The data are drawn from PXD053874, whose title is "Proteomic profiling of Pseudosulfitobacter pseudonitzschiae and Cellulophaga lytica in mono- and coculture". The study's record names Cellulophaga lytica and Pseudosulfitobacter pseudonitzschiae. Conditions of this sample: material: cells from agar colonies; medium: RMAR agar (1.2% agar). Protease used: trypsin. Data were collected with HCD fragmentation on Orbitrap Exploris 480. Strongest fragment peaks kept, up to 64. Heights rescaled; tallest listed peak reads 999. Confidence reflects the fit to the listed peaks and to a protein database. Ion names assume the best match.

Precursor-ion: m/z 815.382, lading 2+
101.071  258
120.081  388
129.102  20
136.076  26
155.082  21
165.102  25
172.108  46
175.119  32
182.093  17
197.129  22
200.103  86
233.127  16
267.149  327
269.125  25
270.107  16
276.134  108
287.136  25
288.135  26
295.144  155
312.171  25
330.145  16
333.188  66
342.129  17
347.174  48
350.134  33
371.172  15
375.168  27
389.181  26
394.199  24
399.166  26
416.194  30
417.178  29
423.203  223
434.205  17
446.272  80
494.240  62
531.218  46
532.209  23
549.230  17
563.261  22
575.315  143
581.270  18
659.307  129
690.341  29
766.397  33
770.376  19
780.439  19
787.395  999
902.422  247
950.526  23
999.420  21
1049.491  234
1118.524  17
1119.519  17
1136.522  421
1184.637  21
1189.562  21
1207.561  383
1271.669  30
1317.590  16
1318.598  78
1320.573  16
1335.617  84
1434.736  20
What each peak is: y1 +R (175.12), y3 +GT (333.19), y4 +L (446.27), y5 +E (575.32), y6 +D (690.34), y7 +P (787.40), y7++ (394.20), y8 +D (902.42), y9 +F (1049.49), y10 +S (1136.52), y11 +A (1207.56), y12 +Q (1335.62), b2 +FF (295.14), b3 +Q (423.20), b4 +A (494.24), b5 +S (581.27), y12-NH3 (1318.60), y12-H2O++ (659.31), b5-H2O (563.26), a2 (267.15), QA-CO internal (172.11), QA internal (200.10), QAS-H2O internal (269.13), FQ internal (276.13), QAS internal (287.14), PDE internal (342.13), FQA internal (347.17), SFD internal (350.13), FQAS internal (434.21), imm. Q (101.07), imm. F (120.08)
Leading candidate: FFQASFDPDELGTR, 99%
Share of listed intensity explained: 87%
Source protein: Cytochrome c assembly protein (Celly_3147, F0RE09)
Location: 394-407
Organism: Cellulophaga lytica
Measured neutral mass: 1628.749 Da
Probable second peptide in the scan: VPYSSFGINVGVTYK/2 at m/z 815.93, with b2 (197.13), y9 (950.53), y11 (1184.64), y12 (1271.67), y13 (1434.74)